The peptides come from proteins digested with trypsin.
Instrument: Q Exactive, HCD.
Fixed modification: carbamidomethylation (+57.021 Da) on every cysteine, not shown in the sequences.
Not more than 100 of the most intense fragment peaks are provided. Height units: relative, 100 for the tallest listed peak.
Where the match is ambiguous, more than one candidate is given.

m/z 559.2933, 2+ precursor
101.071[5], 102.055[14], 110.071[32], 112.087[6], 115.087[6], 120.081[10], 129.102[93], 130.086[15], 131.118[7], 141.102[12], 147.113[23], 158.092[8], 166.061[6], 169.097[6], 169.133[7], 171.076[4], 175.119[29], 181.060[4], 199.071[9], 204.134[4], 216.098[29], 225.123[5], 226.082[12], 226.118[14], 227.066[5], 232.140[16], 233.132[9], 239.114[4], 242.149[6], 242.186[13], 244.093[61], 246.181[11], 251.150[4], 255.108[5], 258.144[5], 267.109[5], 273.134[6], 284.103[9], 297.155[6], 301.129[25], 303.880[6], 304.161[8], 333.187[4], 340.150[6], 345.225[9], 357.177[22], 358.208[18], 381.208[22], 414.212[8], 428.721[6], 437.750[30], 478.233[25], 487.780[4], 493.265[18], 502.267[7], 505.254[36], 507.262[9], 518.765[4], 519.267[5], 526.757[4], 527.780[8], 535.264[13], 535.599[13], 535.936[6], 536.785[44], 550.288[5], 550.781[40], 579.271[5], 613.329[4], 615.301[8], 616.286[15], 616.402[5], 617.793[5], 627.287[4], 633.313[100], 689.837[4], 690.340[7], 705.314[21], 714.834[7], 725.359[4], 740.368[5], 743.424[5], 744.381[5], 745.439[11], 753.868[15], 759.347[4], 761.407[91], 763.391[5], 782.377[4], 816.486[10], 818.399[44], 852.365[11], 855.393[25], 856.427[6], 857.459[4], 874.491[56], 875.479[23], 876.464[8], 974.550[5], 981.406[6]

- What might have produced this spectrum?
  NELKQCIGR
Confidence: near certain
Next best: -

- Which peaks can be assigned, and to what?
  m/z 101.071: immonium Q
m/z 102.055: immonium E
m/z 112.087: immonium R-NH3
m/z 158.092: y1-NH3
m/z 175.119: y1
m/z 216.098: a2
m/z 226.082: b2-H2O
m/z 227.066: b2-NH3
m/z 232.140: y2
m/z 242.186: int. LK
m/z 244.093: b2
m/z 340.150: b3-NH3
m/z 345.225: y3
m/z 357.177: b3
m/z 381.208: y6++
m/z 437.750: y7++
m/z 493.265: y8-H2O++
m/z 502.267: y8++
m/z 505.254: y4
m/z 550.288: precursor-H2O++
m/z 550.781: precursor-NH3++
m/z 613.329: b5
m/z 616.286: y5-NH3
m/z 633.313: y5
m/z 744.381: y6-NH3
m/z 761.407: y6
m/z 857.459: y7-NH3
m/z 874.491: y7
Apparently also in the isolation window: GSGTAEVELKK (2+, m/z 559.81): y1 147.113, y5 616.402, y6 745.439, y7 816.486, y9 974.550